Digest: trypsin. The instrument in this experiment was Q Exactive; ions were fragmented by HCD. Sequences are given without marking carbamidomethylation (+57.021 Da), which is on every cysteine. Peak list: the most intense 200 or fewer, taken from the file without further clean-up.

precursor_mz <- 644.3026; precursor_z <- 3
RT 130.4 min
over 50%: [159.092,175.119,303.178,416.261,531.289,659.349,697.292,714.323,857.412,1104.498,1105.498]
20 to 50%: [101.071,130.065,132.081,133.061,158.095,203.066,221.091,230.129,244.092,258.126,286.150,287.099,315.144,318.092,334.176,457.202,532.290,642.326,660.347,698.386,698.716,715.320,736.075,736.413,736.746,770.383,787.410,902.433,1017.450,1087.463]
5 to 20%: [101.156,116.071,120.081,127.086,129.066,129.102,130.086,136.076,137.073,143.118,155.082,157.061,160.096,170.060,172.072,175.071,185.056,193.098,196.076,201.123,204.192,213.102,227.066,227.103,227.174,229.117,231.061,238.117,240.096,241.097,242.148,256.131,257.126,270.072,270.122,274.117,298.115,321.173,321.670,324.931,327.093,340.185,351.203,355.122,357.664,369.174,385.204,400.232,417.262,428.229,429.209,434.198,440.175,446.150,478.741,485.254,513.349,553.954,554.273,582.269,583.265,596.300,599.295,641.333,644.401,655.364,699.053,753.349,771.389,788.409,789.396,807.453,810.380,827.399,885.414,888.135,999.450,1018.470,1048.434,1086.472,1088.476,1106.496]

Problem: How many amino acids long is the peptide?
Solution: It contains 17 residues.

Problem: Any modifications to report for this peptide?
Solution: Nope.

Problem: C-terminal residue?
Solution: Arginine, i.e. R.

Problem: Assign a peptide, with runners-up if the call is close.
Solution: WAGLGNDISDDQQDIQR
Reliability: high, 99%

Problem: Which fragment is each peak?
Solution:
101.071,Imm-Q
129.066,internal AG
158.095,y1-NH3
159.092,Imm-W
160.096,Imm-W isotope
172.072,internal GN
175.071,internal SD-CO
175.119,y1
185.056,internal SD-H2O
201.123,internal IS
203.066,internal SD
229.117,internal DI
230.129,a2
231.061,internal DD
242.148,internal IQ
244.092,internal DQ
257.126,internal QQ
258.126,b2
286.150,y2-NH3
287.099,internal GND
303.178,y2
315.144,b3
318.092,internal SDD
321.173,y5-H2O^2+
385.204,y6-H2O^2+
400.232,a4
416.261,y3
417.262,y3 isotope
428.229,b4
446.150,internal SDDQ
485.254,b5
531.289,y4
532.290,y4 isotope
582.269,b6-NH3
599.295,b6
641.333,y5-H2O
642.326,y5-NH3
659.349,y5
660.347,y5 isotope
697.292,b7-NH3
714.323,b7
715.320,b7 isotope
770.383,y6-NH3
771.389,y6-NH3 isotope
787.410,y6
788.409,y6 isotope
810.380,b8-NH3
827.399,b8
885.414,y7-NH3
902.433,y7
999.450,y8-H2O
1017.450,y8
1086.472,y9-H2O
1087.463,y9-NH3
1088.476,y9-NH3 isotope
1104.498,y9
1105.498,y9 isotope
1106.496,y9 2nd isotope

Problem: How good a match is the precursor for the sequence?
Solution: Error in ppm: +2.2 (calculated m/z 644.3012).